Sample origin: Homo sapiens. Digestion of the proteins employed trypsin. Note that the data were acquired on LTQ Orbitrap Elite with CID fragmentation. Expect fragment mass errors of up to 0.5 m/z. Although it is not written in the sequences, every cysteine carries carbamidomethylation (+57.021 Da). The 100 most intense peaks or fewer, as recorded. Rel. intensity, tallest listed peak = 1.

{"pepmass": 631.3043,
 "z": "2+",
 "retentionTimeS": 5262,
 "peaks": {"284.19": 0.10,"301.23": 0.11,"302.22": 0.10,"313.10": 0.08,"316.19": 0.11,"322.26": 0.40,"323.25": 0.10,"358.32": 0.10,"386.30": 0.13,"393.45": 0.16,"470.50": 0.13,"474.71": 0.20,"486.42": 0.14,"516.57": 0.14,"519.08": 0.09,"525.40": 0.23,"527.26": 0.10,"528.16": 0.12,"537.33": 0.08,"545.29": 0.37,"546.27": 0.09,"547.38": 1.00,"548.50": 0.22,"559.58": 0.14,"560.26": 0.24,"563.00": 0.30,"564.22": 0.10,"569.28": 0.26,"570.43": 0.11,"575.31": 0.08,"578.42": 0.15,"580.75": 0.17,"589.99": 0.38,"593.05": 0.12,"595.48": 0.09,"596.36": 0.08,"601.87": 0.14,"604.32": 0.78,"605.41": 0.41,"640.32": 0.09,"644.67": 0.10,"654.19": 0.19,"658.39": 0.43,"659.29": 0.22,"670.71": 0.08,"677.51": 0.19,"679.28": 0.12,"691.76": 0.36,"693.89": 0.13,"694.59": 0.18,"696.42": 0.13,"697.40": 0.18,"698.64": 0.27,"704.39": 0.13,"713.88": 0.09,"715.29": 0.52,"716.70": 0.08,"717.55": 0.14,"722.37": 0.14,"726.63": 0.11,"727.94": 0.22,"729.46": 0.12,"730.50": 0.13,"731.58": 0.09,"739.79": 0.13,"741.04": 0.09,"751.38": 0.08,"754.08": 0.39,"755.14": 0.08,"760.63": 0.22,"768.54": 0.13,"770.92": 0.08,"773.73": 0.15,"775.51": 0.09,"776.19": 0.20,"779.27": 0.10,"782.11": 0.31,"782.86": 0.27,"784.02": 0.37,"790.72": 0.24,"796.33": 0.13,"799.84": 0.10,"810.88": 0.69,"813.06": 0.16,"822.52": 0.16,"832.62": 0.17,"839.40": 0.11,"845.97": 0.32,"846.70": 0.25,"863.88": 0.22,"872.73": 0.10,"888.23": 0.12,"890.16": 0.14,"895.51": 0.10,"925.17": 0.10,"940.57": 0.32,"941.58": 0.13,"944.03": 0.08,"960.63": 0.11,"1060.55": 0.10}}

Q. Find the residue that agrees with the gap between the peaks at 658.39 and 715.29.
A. Gap of 56.90 observed, consistent with residue mass 57.02 for glycine (G).

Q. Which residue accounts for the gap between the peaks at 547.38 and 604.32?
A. Observed 56.94, residue mass 57.02, matched to glycine (G).

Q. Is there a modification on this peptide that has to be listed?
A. Yes, modified as follows: formylation on the N-terminus.

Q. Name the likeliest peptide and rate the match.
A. [Formyl]-LCQDLGPGAFR [strong]

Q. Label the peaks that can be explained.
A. [(284.19, "b2-H2O"), (302.22, "b2"), (322.26, "y2"), (527.26, "b4-H2O"), (528.16, "b4-NH3"), (545.29, "b4"), (546.27, "b4+i"), (547.38, "y5"), (548.50, "y5+i"), (604.32, "y6"), (605.41, "y6+i"), (640.32, "b5-H2O"), (658.39, "b5"), (659.29, "b5+i"), (697.40, "b6-H2O"), (715.29, "b6"), (717.55, "y7"), (832.62, "y8"), (940.57, "b9"), (941.58, "b9+i"), (960.63, "y9")]

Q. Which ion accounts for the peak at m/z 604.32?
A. It is y6 at m/z 604.32: the last 6 residues (GPGAFR), charge 1+.

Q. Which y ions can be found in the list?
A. y2, y5, y6, y7, y8 and y9.

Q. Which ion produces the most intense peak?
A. m/z 547.38 corresponds to y5, i.e. the last 5 residues (PGAFR), charge 1+.

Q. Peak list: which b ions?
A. b2, b4, b5, b6 and b9.